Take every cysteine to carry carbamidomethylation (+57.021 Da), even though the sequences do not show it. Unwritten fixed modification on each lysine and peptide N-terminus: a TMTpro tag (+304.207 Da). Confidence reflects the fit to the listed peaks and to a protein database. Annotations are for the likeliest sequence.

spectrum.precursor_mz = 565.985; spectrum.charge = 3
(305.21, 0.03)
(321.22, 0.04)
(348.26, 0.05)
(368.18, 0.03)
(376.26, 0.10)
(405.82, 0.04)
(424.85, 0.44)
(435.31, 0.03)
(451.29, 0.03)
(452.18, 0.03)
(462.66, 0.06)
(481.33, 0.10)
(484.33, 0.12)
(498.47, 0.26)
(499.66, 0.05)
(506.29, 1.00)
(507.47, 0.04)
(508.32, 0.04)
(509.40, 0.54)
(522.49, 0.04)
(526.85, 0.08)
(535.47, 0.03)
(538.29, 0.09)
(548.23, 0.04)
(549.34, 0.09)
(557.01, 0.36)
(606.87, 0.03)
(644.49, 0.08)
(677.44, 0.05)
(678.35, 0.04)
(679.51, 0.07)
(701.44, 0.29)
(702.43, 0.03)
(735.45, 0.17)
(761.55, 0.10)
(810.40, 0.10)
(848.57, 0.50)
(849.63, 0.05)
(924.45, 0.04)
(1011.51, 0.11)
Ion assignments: y4 484.33; y5 644.49; y6 701.44; y7^2+ 424.85; y8^2+ 481.33; b2 549.34; b3 735.45; b5^2+ 498.47; b6^2+ 526.85; b7^2+ 606.87; b10^2+ 761.55; b4 or y7 848.57; y6 M+1 702.43
Suggested sequence: LMWLFGCPLVR (99%)
Mods: only the fixed ones | Elemental formula: C74[13C]7H127N17[15N]2O16S2 | Explained intensity: 42% | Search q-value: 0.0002 | Taxon: Mus musculus | Order taken from the database: L1-M2, P8-V10

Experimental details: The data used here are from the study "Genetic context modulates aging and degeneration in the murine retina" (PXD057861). Species sampled: Mus musculus. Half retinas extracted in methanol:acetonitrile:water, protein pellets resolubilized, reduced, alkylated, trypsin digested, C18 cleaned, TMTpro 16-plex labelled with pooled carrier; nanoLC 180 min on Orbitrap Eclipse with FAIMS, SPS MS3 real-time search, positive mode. Experimental condition: material: retina; mixed conditions: nine mouse strains at 4, 12 and 18 months, both sexes, plus pooled carrier channel. Protein cleavage by trypsin. Note that the data were acquired on Orbitrap Eclipse with CID fragmentation. MS2 resolution: low (0.5 m/z tolerance).